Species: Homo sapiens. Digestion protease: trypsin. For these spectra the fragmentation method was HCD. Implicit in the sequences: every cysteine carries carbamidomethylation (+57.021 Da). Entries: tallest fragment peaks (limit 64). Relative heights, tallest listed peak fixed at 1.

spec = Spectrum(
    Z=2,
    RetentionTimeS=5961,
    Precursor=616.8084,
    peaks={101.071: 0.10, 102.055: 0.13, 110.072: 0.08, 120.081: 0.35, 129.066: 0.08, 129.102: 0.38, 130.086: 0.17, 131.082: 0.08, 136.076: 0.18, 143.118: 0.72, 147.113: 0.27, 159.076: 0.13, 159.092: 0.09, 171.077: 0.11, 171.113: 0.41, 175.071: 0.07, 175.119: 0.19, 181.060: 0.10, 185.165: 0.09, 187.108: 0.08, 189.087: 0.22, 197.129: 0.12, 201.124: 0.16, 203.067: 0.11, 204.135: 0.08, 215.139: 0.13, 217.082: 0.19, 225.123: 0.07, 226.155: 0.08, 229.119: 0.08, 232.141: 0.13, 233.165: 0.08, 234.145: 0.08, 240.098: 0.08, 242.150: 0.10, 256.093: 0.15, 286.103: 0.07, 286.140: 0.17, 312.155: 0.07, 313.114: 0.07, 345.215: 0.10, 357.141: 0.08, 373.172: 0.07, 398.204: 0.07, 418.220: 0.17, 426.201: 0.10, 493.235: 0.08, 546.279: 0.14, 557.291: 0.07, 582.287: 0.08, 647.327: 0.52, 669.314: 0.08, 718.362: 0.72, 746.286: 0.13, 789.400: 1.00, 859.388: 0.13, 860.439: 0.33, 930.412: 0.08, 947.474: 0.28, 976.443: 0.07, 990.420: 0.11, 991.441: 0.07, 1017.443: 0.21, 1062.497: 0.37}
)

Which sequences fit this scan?
GLDSAAATQWGR (0.99)

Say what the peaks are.
101.071: immonium Q
131.082: int SA-CO
143.118: a2
159.076: int SA
159.092: immonium W
171.113: b2
175.071: int DS-CO
175.119: y1
201.124: int LD-CO
203.067: int DS
229.119: int LD
232.141: y2
286.140: b3
373.172: b4
418.220: y3
426.201: b5-H2O
546.279: y4
647.327: y5
669.314: b8-H2O
718.362: y6
789.400: y7
860.439: y8
947.474: y9
1062.497: y10